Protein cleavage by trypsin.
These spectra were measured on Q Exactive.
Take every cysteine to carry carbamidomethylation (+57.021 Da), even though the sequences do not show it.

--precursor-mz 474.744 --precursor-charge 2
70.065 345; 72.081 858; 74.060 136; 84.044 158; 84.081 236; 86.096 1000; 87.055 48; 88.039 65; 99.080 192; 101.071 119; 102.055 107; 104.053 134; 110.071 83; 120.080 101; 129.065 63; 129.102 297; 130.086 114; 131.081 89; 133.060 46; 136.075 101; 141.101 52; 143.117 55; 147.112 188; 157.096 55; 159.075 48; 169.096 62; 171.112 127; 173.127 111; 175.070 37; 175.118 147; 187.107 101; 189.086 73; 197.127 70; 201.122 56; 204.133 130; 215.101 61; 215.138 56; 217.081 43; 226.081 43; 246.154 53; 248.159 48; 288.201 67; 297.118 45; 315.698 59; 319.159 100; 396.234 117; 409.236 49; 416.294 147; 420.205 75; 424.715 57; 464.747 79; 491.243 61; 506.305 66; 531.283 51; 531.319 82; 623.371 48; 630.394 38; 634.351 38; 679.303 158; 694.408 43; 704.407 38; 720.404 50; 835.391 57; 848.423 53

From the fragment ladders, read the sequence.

Since the precursor at m/z 474.744 has charge 2+, its neutral mass is 947.473 Da.

Reading the y ions from the C-terminus, with water plus a proton (19.018) as the start:
y1 147.112: +128.094 = K
y2 204.133: +57.021 = G
y3 319.159: +115.026 = tentatively D
y4 420.205: +101.046 = T
y5 491.243: +71.038 = A
y7 679.303: +188.060 = tentatively G + M, or S + T, order unknown
y(n) 835.391: +156.088 = tentatively R, or G + V, order unknown
Spacing between the final y ion and MH+: 113.09 = L/I

From these steps alone: L<gap 156.088><gap 188.060>AT<gap 115.026>GK. L is written for L/I.

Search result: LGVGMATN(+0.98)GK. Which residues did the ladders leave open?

156.088: GV, 156.090 by calculation
188.060: GM, 188.062 by calculation
115.026: N(+0.98), 115.027 by calculation
Its calculated mass is 947.475 Da, and the precursor gives 947.473.

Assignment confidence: 0.99
Identified fragments: y1 147.112; y2 204.133; y3 319.159; y4 420.205; y5 491.243; y7 679.303; y9 835.391; b2 171.112; y1-H2O 129.102; y1-NH3 130.086; y2-NH3 187.107; a2 143.117; int GV 157.096; int TN(+0.98)-CO 189.086; int TN(+0.98) 217.081; Imm-V 72.081; Imm-T 74.060; Imm-K-NH3 84.081; Imm-L/I 86.096; Imm-M 104.053